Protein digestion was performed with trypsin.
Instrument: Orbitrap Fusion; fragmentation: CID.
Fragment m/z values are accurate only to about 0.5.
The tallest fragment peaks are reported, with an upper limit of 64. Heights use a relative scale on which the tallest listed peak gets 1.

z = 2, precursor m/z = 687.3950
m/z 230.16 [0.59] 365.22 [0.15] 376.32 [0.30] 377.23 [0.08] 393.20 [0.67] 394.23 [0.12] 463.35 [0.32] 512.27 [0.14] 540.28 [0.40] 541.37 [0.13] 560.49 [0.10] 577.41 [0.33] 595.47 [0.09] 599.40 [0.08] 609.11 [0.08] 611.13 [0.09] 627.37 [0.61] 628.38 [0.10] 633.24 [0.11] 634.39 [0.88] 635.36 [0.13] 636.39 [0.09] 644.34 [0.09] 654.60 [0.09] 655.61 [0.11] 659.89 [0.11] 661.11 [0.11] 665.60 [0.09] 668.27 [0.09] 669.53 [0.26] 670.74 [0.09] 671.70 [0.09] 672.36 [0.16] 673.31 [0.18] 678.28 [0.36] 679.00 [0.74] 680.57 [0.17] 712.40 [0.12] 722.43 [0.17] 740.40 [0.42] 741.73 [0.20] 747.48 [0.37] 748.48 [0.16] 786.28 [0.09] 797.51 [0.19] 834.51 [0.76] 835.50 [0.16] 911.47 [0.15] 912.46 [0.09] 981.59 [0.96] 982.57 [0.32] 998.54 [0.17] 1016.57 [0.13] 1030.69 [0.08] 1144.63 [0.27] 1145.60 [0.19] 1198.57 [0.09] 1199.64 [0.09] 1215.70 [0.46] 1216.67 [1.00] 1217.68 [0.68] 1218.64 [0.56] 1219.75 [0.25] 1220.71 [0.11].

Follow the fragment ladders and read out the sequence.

The precursor ion at m/z 687.3950 carries charge 2+, so its neutral mass is 1372.775 Da.

y series, C-terminal residue first, counted from water plus a proton (19.018):
y1 376.32: +357.30 = K(+229.16)
y2 463.35: +87.03 = S
y3 577.41: +114.06 = N
y4 634.39: +56.98 = G
y5 747.48: +113.09 = L/I
y6 834.51: +87.03 = S
y7 981.59: +147.08 = F
From the final y ion to the full peptide (MH+): 392.19 = Y with the terminal +229.16

b fragments, read from the N-terminus, starting with one proton (1.007):
b1 393.20: +392.19 = Y with the terminal +229.16
b2 540.28: +147.08 = F
b3 627.37: +87.09 = S
b4 740.40: +113.03 = L/I
b5 797.51: +57.11 = G
b6 911.47: +113.96 = N
b7 998.54: +87.07 = S
Interval from the last b ion to the full peptide (MH+ less H2O): 357.23 = K(+229.16)

The spectrum matches [+229.1629]-YFSLGNSK[+229.1629], whose calculated mass is 1372.776 Da. The mass differences alone cannot distinguish L from I.

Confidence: high, 99%
Matched peaks: a1 or y5-H2O^2 = 365.22; y1 = 376.32; y1+i = 377.23; b1 = 393.20; b1+i = 394.23; y2 = 463.35; a2 = 512.27; b2 = 540.28; b2+i = 541.37; y3 = 577.41; a3 = 599.40; b3 = 627.37; b3+i = 628.38; y4 = 634.39; y4+i = 635.36; precursor-H2O^2 = 678.28; b4-H2O = 722.43; b4 = 740.40; y5 = 747.48; y5+i = 748.48; b5 = 797.51; y6 = 834.51; y6+i = 835.50; b6 = 911.47; b6+i = 912.46; y7 = 981.59; y7+i = 982.57; b7 = 998.54